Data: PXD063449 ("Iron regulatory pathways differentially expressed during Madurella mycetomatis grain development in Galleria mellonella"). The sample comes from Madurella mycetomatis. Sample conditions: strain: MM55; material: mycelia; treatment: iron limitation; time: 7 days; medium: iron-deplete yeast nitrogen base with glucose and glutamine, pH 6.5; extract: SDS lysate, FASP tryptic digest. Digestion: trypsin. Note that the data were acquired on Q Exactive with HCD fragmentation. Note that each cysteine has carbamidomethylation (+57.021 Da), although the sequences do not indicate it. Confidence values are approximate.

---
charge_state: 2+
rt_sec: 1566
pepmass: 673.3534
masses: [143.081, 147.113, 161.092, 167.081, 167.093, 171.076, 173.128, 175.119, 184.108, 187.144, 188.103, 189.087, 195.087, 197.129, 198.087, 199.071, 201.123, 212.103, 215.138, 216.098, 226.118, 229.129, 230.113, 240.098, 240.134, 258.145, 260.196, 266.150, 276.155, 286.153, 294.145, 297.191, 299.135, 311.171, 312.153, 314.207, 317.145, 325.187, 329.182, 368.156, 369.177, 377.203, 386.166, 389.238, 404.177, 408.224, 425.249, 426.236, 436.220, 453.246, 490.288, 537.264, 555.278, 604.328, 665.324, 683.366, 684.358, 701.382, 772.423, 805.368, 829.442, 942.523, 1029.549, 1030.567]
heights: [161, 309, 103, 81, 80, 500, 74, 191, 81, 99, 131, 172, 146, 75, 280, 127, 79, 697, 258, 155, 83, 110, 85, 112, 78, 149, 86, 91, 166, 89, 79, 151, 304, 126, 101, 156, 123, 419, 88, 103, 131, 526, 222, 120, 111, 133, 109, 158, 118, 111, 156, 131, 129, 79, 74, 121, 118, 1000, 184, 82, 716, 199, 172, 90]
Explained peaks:
y1	147.113
a2	161.092
b2-H2O	171.076
SL-CO internal	173.128
PN-CO internal	184.108
IT-CO internal	187.144
QS-CO internal	188.103
b2	189.087
IT-H2O internal	197.129
QS-H2O internal	198.087
SL internal	201.123
PN internal	212.103
IT internal	215.138
QS internal	216.098
GAP internal	226.118
TQ internal	230.113
y2-H2O	258.145
y2	276.155
b3-H2O	299.135
QSL-H2O internal	311.171
b3	317.145
PNI internal	325.187
QSL internal	329.182
y3	377.203
b4-H2O	386.166
b4	404.177
PNIT internal	426.236
y4	490.288
PNITE internal	555.278
y5	604.328
y6-H2O	683.366
y6-NH3	684.358
y6	701.382
y7	772.423
y8	829.442
y9	942.523
y10	1029.549
Peptide: STQSLGAPNITEK
Reliability: 0.99
Modifications: none; Molecular formula: C56H96N16O22; Precursor error: +2.8 ppm; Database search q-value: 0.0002; Species: Madurella mycetomatis; Observed mass: 1344.692 Da; Peptide ends: one end was not made by the enzyme; Residues the ladder does not order: S1-T2